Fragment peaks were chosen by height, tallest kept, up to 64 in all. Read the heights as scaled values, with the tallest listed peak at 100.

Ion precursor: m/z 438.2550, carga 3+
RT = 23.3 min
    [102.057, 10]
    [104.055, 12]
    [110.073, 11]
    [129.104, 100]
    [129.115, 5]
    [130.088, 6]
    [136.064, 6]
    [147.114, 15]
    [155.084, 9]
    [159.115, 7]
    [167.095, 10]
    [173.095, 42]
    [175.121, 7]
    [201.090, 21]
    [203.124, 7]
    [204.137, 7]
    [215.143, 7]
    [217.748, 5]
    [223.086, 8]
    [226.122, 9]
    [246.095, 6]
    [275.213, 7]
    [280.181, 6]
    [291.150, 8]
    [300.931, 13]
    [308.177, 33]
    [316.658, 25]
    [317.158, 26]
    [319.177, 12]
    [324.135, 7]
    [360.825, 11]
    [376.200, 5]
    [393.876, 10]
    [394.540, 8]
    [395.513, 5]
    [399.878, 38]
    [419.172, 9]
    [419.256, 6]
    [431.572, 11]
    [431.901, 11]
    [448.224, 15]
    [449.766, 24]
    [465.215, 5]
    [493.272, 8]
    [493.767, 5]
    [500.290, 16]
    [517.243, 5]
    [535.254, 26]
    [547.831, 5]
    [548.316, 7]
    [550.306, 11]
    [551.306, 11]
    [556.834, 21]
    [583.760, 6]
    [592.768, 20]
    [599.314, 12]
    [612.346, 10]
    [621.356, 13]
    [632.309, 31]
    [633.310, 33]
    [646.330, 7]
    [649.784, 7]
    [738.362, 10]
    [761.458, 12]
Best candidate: AELTHSANTLKK
Conf.: very likely, 90%
Other possibilities: none
PTMs: none | Mass error: +21.7 ppm | Intensity explained: 36% | Cleavages seen: 7 of 11 | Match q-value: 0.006 | Source protein: L-lactate dehydrogenase (ldhL, A0A2X0QLU9) | Protein's organism: Brochothrix thermosphacta | Observed mass: 1311.743 Da | Order taken from the database: S6-L10
Peak identities:
129.104 → y1-18
173.095 → a2
449.766 → y8^2
201.090 → b2
556.834 → y10^2
500.290 → y9^2
147.114 → y1
621.356 → y11^2
761.458 → y7
110.073 → imm H
102.057 → imm E
612.346 → y11-18^2
548.316 → y10-17^2
275.213 → y2
130.088 → y1-17
547.831 → y10-18^2

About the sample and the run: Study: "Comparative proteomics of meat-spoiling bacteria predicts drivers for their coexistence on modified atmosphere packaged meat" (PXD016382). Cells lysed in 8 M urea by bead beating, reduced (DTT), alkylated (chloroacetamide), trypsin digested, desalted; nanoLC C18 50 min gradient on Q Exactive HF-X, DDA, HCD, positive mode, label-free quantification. Conditions of this sample: material: bacterial cells; medium: meat simulation medium; time: exponential growth phase. The digestion used trypsin. These are HCD spectra acquired on Q Exactive HF-X.